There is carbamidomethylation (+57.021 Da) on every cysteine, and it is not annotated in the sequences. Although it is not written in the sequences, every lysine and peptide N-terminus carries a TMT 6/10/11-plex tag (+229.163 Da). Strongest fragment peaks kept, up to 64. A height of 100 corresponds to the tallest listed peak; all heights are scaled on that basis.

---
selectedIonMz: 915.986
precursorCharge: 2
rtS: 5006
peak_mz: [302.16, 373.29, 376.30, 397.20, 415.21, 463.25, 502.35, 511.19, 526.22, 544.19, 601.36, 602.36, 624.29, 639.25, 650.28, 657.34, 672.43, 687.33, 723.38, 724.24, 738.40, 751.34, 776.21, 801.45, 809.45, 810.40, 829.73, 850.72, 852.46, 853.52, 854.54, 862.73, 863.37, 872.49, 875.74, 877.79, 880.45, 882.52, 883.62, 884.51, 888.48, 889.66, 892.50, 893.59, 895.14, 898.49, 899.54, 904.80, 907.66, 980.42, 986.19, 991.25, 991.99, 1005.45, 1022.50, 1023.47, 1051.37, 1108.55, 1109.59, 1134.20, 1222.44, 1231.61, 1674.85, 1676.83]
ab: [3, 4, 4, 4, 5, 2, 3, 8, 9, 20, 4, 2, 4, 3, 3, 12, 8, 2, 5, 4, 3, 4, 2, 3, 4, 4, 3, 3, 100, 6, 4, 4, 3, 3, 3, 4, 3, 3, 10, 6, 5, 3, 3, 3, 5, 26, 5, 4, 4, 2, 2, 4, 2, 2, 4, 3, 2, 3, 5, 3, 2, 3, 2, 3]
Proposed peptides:
1) SQYDEAVAQFSK	95%
Molecular formula: C76[13C]8H129N17[15N]2O26; Calculated monoisotopic mass: 1829.9565 Da; Backbone bonds with an ion: 6 of 11; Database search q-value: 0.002; Protein's organism: Homo sapiens; Observed mass: 1829.957 Da; Specificity: one end was not made by the enzyme; Residues the ladder does not order: S1-D4, A6-V7, Q9-F10
Annotated peaks: y1 at 376.30; y2 at 463.25; b4 at 723.38; y4 at 738.40; y5 at 809.45; b5 at 852.46; b5 13C at 853.52; b7-NH3 at 1005.45; b7 at 1022.50; y8 at 1108.55

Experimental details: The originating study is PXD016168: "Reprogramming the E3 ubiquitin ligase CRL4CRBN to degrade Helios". Sample: Homo sapiens. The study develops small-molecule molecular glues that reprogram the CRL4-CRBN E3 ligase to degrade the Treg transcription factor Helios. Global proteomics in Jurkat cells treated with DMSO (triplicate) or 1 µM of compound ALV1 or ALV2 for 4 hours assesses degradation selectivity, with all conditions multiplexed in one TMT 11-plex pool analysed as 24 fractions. Recorded for this sample: run type: fraction series; strain: Jurkat; material: cells; health: T-cell acute lymphoblastic leukemia cell line; time: 4 hours; tmt channels: vehicle (DMSO) x3, ALV1 1 µM, ALV2 1 µM; fraction: 4. Cleavage enzyme: trypsin. The spectra come from Orbitrap Fusion Lumos, and fragmentation was by CID. Fragment m/z values are accurate only to about 0.5.